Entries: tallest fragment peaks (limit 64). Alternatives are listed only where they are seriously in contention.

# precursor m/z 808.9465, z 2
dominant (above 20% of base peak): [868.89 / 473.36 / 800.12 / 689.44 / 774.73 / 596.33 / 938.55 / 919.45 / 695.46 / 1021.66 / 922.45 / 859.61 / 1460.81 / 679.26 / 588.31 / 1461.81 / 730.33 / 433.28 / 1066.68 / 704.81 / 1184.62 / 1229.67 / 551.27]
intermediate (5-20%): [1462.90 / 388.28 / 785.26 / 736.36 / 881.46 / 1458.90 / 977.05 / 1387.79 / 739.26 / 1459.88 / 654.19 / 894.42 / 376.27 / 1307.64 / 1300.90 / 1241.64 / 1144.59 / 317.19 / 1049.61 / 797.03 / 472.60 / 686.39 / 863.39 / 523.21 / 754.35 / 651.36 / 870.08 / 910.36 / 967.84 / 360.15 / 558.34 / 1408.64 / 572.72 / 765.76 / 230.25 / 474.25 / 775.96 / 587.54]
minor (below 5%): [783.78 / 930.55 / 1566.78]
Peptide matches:
* (+229.16)-SAYQGWVYGK(+229.16) (prob. 99%)
Modifications: a TMT 6/10/11-plex tag on the N-terminus and a TMT 6/10/11-plex tag on K10; Elemental formula: C71[13C]8H115N15[15N]2O19; Monoisotopic mass: 1615.8764 Da; Cleavages seen: 9 of 9; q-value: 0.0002; Species: Paratrimastix pyriformis; Residues the ladder does not order: none
Assignments:
317.19 → b1
360.15 → a2
376.27 → y1
388.28 → b2
433.28 → y2
523.21 → a3
551.27 → b3
596.33 → y3
651.36 → a4
679.26 → b4
695.46 → y4
736.36 → b5
800.12 → precursor-H2O(2+)
881.46 → y5
922.45 → b6
938.55 → y6
1021.66 → b7
1049.61 → y7-NH3
1066.68 → y7
1184.62 → b8
1229.67 → y8
1241.64 → b9
1300.90 → y9

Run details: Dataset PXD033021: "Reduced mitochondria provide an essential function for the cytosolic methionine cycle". Organism(s): Paratrimastix pyriformis. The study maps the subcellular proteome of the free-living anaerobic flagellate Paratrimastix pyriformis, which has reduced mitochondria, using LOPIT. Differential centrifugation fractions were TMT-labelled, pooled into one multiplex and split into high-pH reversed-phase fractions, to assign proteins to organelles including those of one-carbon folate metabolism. Recorded for this sample: material: cells; tmt channels: differential centrifugation subcellular fractions (LOPIT). Protein cleavage by trypsin. Acquisition: CID on Orbitrap Fusion. The fragment scans are low resolution (about ±0.5 m/z).